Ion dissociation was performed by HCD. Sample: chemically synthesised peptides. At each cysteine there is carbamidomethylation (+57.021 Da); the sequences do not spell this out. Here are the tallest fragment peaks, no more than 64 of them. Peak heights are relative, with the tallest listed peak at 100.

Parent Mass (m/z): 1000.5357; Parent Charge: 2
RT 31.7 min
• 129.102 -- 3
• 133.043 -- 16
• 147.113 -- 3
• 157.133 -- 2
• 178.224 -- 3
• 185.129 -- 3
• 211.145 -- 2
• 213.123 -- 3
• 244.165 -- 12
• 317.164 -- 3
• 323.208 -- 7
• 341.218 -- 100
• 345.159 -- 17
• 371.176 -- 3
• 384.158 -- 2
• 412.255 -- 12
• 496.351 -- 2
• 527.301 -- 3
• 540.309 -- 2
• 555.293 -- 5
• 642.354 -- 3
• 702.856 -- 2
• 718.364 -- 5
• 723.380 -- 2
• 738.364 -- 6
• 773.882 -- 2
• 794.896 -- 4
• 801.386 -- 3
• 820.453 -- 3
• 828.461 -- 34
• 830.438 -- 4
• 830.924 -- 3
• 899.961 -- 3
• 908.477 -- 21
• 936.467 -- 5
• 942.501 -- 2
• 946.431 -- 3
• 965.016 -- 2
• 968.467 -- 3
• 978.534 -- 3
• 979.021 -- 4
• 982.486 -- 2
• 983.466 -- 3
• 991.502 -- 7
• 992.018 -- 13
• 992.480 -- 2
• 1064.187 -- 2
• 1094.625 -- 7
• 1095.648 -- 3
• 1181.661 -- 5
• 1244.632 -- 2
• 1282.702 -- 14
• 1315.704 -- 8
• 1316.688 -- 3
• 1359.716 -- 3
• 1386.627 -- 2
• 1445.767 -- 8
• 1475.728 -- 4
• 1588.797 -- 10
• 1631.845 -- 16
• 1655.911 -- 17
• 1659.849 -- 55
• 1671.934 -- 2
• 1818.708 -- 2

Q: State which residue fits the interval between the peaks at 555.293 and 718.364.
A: The peaks are 163.071 apart, matching tyrosine (Y) with residue mass 163.063.

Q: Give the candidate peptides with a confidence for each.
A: ALCPLYTSPRTVTQAPPK (99%)

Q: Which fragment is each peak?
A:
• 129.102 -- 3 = y1-H2O
• 133.043 -- 16 = immonium C(cam)
• 147.113 -- 3 = y1
• 157.133 -- 2 = a2
• 178.224 -- 3 = unassigned
• 185.129 -- 3 = b2
• 211.145 -- 2 = int PL
• 213.123 -- 3 = unassigned
• 244.165 -- 12 = y2
• 317.164 -- 3 = a3
• 323.208 -- 7 = y3-H2O
• 341.218 -- 100 = y3
• 345.159 -- 17 = b3
• 371.176 -- 3 = int LCP
• 384.158 -- 2 = unassigned
• 412.255 -- 12 = y4
• 496.351 -- 2 = unassigned
• 527.301 -- 3 = a5
• 540.309 -- 2 = y5
• 555.293 -- 5 = b5
• 642.354 -- 3 = unassigned
• 702.856 -- 2 = unassigned
• 718.364 -- 5 = b6
• 723.380 -- 2 = y13++
• 738.364 -- 6 = unassigned
• 773.882 -- 2 = unassigned
• 794.896 -- 4 = b14++
• 801.386 -- 3 = b7-H2O
• 820.453 -- 3 = unassigned
• 828.461 -- 34 = y15++
• 830.438 -- 4 = b15++
• 830.924 -- 3 = unassigned
• 899.961 -- 3 = y16-NH3++
• 908.477 -- 21 = y16++
• 936.467 -- 5 = unassigned
• 942.501 -- 2 = unassigned
• 946.431 -- 3 = unassigned
• 965.016 -- 2 = y17++
• 968.467 -- 3 = unassigned
• 978.534 -- 3 = unassigned
• 979.021 -- 4 = unassigned
• 982.486 -- 2 = unassigned
• 983.466 -- 3 = unassigned
• 991.502 -- 7 = unassigned
• 992.018 -- 13 = p-NH3++
• 992.480 -- 2 = unassigned
• 1064.187 -- 2 = unassigned
• 1094.625 -- 7 = y10
• 1095.648 -- 3 = unassigned
• 1181.661 -- 5 = y11
• 1244.632 -- 2 = unassigned
• 1282.702 -- 14 = y12
• 1315.704 -- 8 = unassigned
• 1316.688 -- 3 = unassigned
• 1359.716 -- 3 = b12
• 1386.627 -- 2 = unassigned
• 1445.767 -- 8 = y13
• 1475.728 -- 4 = unassigned
• 1588.797 -- 10 = b14
• 1631.845 -- 16 = a15
• 1655.911 -- 17 = y15
• 1659.849 -- 55 = b15
• 1671.934 -- 2 = unassigned
• 1818.708 -- 2 = unassigned

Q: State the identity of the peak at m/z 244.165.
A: The annotation at m/z 244.165 is y2, which stands for the last 2 residues (PK), charge 1+.

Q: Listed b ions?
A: b2, b3, b5, b6, b12, b14 and b15.

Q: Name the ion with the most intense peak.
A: Assignment for m/z 341.218: y3, i.e. the last 3 residues (PPK), charge 1+.

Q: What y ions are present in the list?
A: y1, y2, y3, y4, y5, y10, y11, y12, y13, y15, y16 and y17.